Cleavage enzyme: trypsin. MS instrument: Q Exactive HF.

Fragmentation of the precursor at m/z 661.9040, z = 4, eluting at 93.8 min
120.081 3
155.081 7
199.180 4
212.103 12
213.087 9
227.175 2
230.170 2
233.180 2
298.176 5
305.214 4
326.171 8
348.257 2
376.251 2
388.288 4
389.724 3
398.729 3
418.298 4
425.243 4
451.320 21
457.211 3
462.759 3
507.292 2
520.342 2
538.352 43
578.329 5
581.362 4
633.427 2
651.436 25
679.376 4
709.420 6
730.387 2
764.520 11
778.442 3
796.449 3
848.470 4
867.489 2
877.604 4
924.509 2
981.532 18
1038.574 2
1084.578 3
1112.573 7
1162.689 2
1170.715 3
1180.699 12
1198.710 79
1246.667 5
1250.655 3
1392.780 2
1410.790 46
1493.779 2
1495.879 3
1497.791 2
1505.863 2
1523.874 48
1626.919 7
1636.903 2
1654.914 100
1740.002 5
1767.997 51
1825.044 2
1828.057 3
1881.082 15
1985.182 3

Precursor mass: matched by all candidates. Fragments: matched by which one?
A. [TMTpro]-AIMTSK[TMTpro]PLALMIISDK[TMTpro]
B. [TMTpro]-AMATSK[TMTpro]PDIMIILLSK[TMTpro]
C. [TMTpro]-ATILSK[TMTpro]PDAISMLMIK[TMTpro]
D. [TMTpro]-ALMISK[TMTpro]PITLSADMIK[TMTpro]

(B)
Matched b and y ions by option: 2 for A, 15 for B, 2 for C and 2 for D.

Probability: 99%
Labelled peaks: y1 451.320; y2 538.352; y3 651.436; y4 764.520; y5 877.604; b1 376.251; b2 507.292; b3 578.329; b4 679.376; b6 1198.710; b8 1410.790; b9 1523.874; b10 1654.914; b11 1767.997; b12 1881.082; y2-18 520.342; y3-18 633.427; b6-18 1180.699; b8-18 1392.780; b9-18 1505.863; b10-18 1636.903; a1 348.257; a6 1170.715; a9 1495.879; a10 1626.919; a11 1740.002; int(II-28) 199.180; int(PD) 213.087; int(II) 227.175; int(PDI) 326.171; int(PDIM) 457.211; intact tag 305.214